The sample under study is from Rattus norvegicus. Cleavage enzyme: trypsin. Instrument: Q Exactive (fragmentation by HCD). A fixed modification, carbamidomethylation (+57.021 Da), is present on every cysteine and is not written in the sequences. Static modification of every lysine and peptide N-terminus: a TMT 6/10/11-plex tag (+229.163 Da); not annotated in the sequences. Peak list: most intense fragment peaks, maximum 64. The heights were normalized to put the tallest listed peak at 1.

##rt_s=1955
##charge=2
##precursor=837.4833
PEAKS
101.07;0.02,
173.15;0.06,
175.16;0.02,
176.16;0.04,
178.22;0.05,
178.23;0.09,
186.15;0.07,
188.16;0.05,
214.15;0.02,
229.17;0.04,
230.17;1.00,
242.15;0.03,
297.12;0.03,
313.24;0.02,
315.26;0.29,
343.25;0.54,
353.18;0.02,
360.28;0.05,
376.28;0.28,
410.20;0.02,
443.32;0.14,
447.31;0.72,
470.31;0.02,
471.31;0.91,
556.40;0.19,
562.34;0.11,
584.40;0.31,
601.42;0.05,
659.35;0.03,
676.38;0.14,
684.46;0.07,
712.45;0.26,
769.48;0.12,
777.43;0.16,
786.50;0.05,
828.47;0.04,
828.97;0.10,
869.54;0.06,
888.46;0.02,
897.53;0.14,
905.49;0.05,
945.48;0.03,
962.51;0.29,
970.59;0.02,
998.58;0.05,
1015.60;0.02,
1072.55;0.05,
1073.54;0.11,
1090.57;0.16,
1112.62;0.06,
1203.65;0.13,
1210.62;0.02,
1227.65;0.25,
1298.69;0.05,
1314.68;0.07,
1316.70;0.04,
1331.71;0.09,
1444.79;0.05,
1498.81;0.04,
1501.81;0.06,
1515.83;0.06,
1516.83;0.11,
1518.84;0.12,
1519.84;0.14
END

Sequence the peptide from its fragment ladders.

The 2+ precursor at m/z 837.4833 corresponds to a neutral mass of 1672.952 Da.

y series, C-terminal residue first, counted from water plus a proton (19.018):
y1 376.28: +357.26 = K(+229.16)
y2 447.31: +71.03 = A
y3 562.34: +115.03 = D
y4 676.38: +114.04 = N
y5 777.43: +101.05 = T
y6 905.49: +128.06 = Q
y7 962.51: +57.02 = G
y8 1090.57: +128.06 = Q
y9 1203.65: +113.08 = L/I
y10 1331.71: +128.06 = Q
Delta mass, final y ion to intact peptide (MH+): 342.25 = L/I with the terminal +229.16

The b-ion series, read from the N-terminus, with a start of 1.007 (one proton):
b1 343.25: +342.24 = L/I with the terminal +229.16
b2 471.31: +128.06 = Q
b3 584.40: +113.09 = L/I
b4 712.45: +128.05 = Q
b5 769.48: +57.03 = G
b6 897.53: +128.05 = Q
b7 998.58: +101.05 = T
b8 1112.62: +114.04 = N
b9 1227.65: +115.03 = D
b10 1298.69: +71.04 = A
From the end of the b ladder to the whole peptide (MH+, less water): 357.26 = K(+229.16)

Sequence matched: LQIQGQTNDAK (theoretical mass 1672.951 Da). The mass differences alone cannot distinguish L from I.

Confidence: 0.99
What each peak is: 101.07 -> imm Q, 214.15 -> int QI-CO, 230.17 -> intact tag, 242.15 -> int QI, 315.26 -> a1, 343.25 -> b1, 376.28 -> y1, 443.32 -> a2, 447.31 -> y2, 471.31 -> b2, 556.40 -> a3, 562.34 -> y3, 584.40 -> b3, 659.35 -> y4-NH3, 676.38 -> y4, 684.46 -> a4, 712.45 -> b4, 769.48 -> b5, 777.43 -> y5, 828.47 -> precursor-H2O^2, 828.97 -> precursor-NH3^2, 869.54 -> a6, 888.46 -> y6-NH3, 897.53 -> b6, 905.49 -> y6, 945.48 -> y7-NH3, 962.51 -> y7, 970.59 -> a7, 998.58 -> b7, 1072.55 -> y8-H2O, 1073.54 -> y8-NH3, 1090.57 -> y8, 1112.62 -> b8, 1203.65 -> y9, 1210.62 -> b9-NH3, 1227.65 -> b9, 1298.69 -> b10, 1314.68 -> y10-NH3, 1331.71 -> y10